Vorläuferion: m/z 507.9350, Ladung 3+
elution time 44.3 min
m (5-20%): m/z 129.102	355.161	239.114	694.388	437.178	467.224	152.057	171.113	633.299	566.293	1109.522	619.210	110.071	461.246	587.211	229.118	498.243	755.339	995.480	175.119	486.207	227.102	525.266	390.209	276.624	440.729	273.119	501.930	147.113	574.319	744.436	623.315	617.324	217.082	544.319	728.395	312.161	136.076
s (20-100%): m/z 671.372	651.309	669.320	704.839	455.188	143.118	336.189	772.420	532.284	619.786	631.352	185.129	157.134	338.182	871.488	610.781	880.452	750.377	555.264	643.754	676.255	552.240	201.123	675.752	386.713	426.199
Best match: HTSEPVVTPEQAVK
P(correct): 99%
PTMs: none
Formula: C66H108N18O23
Precursor error: -0.2 ppm
Cleavages seen: 8 of 13
Protein match: diaminopimelate epimerase (CHLRE_05g237400v5, A0A2K3DT07)
Residues: 55-68
Order taken from the database: H1-T2, S3-E4, E10-V13
What each peak is:
ion	m/z
y(6)	671.372
b(6)	651.309
b(4)	455.188
y(6)^2	336.189
y(7)	772.420
y(8)	871.488
b(7)	750.377
b(5)	552.240
y(7)^2	386.713
internal-PEQA	426.199
y(1)-H2O	129.102
internal-PEQ	355.161
b(2)	239.114
b(4)-H2O	437.178
b(6)-H2O	633.299
H immonium	110.071
internal-PEQAV	525.266
b(5)^2	276.624
p-H2O^3	501.930
y(1)	147.113
y(5)	574.319
a(6)	623.315

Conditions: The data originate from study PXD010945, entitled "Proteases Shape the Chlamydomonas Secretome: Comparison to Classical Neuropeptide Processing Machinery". The sample under study is from Chlamydomonas reinhardtii. The sample: material: soluble secretome of mating gametes; extract: SDS-PAGE gel slice, tryptic digest. The protease here was trypsin. Acquisition was done on Orbitrap Fusion.